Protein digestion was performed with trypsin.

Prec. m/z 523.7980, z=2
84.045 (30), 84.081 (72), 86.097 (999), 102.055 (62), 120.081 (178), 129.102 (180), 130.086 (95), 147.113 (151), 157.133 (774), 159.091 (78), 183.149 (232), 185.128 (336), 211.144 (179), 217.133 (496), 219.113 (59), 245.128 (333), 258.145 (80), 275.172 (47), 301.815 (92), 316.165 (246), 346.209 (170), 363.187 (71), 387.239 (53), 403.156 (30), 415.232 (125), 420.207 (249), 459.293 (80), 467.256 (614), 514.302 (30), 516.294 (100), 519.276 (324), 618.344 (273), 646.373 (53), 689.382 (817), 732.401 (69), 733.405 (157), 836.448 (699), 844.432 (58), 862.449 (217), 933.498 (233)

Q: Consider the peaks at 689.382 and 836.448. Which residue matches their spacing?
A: The difference is 147.066, which corresponds to phenylalanine (F), residue mass 147.068.

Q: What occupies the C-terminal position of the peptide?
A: K = lysine.

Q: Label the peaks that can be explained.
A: y1 +K (147.11), y3 +SE (363.19), y4 +G (420.21), y5 +V (519.28), y6 +V (618.34), y7 +A (689.38), y8 +F (836.45), y9 +P (933.50), y9++ (467.26), b2 +IP (211.14), y1-H2O (129.10), y1-NH3 (130.09), y2-H2O (258.15), a2 (183.15), internal-PF-CO (217.13), internal-FA (219.11), internal-PF (245.13), internal-PFA (316.17), internal-PFAV (415.23), internal-PFAVV (514.30), imm(E-H2O) (84.05), imm(K-NH3) (84.08), imm(L/I) (86.10), imm(E) (102.06), imm(F) (120.08)

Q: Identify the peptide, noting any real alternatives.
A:
1. IPFAVVGSEK | 0.99

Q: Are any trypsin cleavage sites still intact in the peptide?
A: No.

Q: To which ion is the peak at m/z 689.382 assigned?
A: The ion y7 gives the peak at m/z 689.382; it corresponds to the last 7 residues (AVVGSEK), charge 1+.